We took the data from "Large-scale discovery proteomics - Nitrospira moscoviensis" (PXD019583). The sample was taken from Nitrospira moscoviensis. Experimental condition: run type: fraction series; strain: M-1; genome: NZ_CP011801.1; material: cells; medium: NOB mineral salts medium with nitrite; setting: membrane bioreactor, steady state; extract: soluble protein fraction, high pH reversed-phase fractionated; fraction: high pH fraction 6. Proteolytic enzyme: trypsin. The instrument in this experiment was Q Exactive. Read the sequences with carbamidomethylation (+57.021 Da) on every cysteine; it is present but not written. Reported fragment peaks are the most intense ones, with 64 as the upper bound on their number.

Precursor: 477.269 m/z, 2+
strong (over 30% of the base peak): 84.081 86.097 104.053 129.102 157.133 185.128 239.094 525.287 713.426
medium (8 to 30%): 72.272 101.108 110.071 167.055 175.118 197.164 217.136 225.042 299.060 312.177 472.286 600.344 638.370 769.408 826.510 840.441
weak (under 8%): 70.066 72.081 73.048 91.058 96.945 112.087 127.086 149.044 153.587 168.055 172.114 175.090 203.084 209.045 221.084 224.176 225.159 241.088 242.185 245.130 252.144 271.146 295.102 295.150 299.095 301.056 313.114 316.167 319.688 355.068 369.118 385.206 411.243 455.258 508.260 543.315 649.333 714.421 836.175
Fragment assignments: 175.12 [y1 +R], 312.18 [y2 +H], 411.24 [y3 +V], 525.29 [y4 +N], 638.37 [y5 +I], 319.69 [y5++], 769.41 [y6 +M], 385.21 [y6++], 840.44 [y7 +A], 185.13 [b2 +LA], 316.17 [b3 +M], 295.15 [y2-NH3], 508.26 [y4-NH3], 157.13 [a2], 175.09 [internal-AM-CO], 203.08 [internal-AM], 217.14 [internal-MI-CO], 245.13 [internal-MI], 72.08 [V immonium], 86.10 [L/I immonium], 104.05 [M immonium], 110.07 [H immonium], 112.09 [R-NH3 immonium]
Putative peptide: LAMINVHR
Confidence: 0.99
Close rivals: none
PTMs: none; Explained intensity: 47%; From protein: DNA polymerase I (polA, A0A0K2GIU7); Protein positions: 804-811; Precursor neutral mass: 952.523 Da
Further peaks fit a co-eluting peptide: KILGAPSLR (2+), giving 242.19 [b2], 472.29 [y4], 600.34 [y6], 713.43 [y7], 826.51 [y8]